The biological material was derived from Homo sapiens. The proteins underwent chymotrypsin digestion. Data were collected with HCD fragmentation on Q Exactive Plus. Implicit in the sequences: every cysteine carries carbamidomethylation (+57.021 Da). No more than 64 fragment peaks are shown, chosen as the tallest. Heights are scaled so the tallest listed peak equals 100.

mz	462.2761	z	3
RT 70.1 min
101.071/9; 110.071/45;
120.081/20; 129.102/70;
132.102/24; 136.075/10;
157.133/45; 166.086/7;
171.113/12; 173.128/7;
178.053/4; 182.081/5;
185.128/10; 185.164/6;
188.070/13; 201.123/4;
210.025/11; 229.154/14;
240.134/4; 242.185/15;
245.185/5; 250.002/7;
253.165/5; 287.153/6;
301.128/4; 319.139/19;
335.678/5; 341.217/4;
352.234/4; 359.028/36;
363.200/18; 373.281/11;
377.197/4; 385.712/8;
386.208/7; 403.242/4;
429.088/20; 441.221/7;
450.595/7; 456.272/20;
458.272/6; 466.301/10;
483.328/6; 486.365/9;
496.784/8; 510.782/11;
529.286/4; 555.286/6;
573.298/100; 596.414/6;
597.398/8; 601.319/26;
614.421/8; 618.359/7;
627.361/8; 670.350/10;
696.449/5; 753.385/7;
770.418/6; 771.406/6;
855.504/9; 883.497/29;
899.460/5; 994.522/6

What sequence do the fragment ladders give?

For precursor m/z 462.2761 and charge 3+: neutral mass 1383.806 Da.

Reading the y ions from the C-terminus, with water plus a proton (19.018) as the start:
y1 132.102: +113.084 = L/I
y2 245.185: +113.083 = L/I
y3 373.281: +128.096 = K
y4 486.365: +113.084 = L/I
y5 614.421: +128.056 = Q
Delta mass, final y ion to intact peptide (MH+): 770.39 = a stretch that the mass alone does not identify

b series (read from the N-terminus; start 1.007, a proton):
b? 458.272: +457.265 = a stretch that the mass alone does not identify
b? 573.298: +115.026 = D
b? 670.350: +97.052 = P
b? 771.406: +101.056 = T
b? 899.460: +128.054 = Q

Partial sequence: {457.265}DPTQLKLL. Each L may be isoleucine.

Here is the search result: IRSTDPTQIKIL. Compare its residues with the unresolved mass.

IRST accounts for the 457.265 gap (calc. 457.265).
Total: 1383.809 Da calculated, 1383.806 Da from the precursor.

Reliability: very strong
Ion assignments:
101.07	Q immonium
132.10	y1
245.19	y2
253.17	b2-NH3
287.15	b5 2+
335.68	b6 2+
373.28	y3
377.20	b7-H2O 2+
386.21	b7 2+
441.22	b8-H2O 2+
456.27	parent-H2O 3+
458.27	b4
483.33	internal QIKI
486.37	y4
555.29	b5-H2O
573.30	b5
597.40	y5-NH3
614.42	y5
618.36	b11-H2O 2+
627.36	b11 2+
670.35	b6
753.39	b7-H2O
771.41	b7
899.46	b8
994.52	b9-H2O